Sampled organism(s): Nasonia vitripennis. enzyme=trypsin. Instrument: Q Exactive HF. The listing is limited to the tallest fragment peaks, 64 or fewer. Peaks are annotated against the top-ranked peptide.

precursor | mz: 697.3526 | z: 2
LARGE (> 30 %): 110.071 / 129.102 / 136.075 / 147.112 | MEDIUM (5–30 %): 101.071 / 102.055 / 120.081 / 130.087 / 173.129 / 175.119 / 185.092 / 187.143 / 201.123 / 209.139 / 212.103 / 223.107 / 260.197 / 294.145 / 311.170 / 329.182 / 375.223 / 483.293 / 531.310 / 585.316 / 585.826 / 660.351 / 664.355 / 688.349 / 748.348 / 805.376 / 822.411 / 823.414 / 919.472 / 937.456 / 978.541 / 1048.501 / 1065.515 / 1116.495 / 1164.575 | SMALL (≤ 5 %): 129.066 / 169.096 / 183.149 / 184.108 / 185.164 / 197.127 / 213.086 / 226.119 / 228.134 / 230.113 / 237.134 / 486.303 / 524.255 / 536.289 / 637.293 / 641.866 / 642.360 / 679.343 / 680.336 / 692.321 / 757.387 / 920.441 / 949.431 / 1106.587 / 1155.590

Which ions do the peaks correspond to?
147.112 -> y1, 260.197 -> y2, 375.223 -> y3, 531.310 -> y5, 660.351 -> y6, 823.414 -> y7, 937.456 -> y8, 1065.515 -> y9, 1164.575 -> y10, 230.113 -> b2, 329.182 -> b3, 129.102 -> y1-H2O, 130.087 -> y1-NH3, 920.441 -> y8-NH3, 1048.501 -> y9-NH3, 524.255 -> y9-H2O 2+, 212.103 -> b2-H2O, 213.086 -> b2-NH3, 311.170 -> b3-H2O, 1116.495 -> b10-H2O, 101.071 -> a1, 688.349 -> precursor-H2O 2+, 173.129 -> int. TV-CO, 201.123 -> int. TV, 228.134 -> int. VQ, 102.055 -> imm. E, 136.075 -> imm. Y

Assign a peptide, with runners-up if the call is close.
QTVQNYEGVDIK
Estimated confidence: 99%

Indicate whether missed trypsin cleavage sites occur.
No.

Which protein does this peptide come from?
Protein detached (A0A7M7Q8D5), residues 184 to 195 (shared; other genes: 13).